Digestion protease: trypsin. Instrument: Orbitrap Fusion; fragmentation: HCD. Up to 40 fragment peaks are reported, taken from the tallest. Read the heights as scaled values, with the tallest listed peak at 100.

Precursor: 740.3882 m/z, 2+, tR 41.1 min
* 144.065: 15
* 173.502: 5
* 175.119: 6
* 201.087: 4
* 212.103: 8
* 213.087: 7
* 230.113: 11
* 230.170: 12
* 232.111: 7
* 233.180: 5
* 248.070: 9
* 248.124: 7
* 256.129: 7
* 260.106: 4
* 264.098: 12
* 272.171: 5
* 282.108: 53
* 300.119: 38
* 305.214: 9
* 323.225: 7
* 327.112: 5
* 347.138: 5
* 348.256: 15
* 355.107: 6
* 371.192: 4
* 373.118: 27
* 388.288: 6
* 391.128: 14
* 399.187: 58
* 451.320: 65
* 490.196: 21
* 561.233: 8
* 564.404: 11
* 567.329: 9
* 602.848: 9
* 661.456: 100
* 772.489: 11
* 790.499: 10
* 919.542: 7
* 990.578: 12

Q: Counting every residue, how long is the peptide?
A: Its length is 10 residues.

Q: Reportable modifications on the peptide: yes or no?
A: Yes, namely acetylation on the N-terminus, carbamidomethylation on C3 and a TMTpro tag on K10.

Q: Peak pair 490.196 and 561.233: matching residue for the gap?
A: That is a gap of 71.037, so it matches alanine (A) (residue mass 71.037).

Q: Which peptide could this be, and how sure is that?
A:
1. [Acetyl]-TSC[Carbamidomethyl]VAEEPIK[TMTpro] - 0.99

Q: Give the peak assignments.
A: 451.320 y1; 564.404 y2; 661.456 y3; 790.499 y4; 919.542 y5; 990.578 y6; 144.065 b1; 391.128 b3; 490.196 b4; 561.233 b5; 772.489 y4-H2O; 213.087 b2-H2O; 373.118 b3-H2O; 201.087 AE internal; 232.111 C[Carbamidomethyl]V-CO internal; 248.070 SC[Carbamidomethyl] internal; 260.106 C[Carbamidomethyl]V internal; 347.138 SC[Carbamidomethyl]V internal; 305.214 intact tag

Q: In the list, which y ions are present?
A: y1, y2, y3, y4, y5 and y6.

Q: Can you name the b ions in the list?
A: b1, b3, b4 and b5.

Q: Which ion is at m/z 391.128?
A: That's b3 at m/z 391.128, in other words the first 3 residues (TSC), charge 1+.

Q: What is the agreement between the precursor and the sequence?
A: Theoretical m/z = 740.3878, thus error = +0.5 ppm.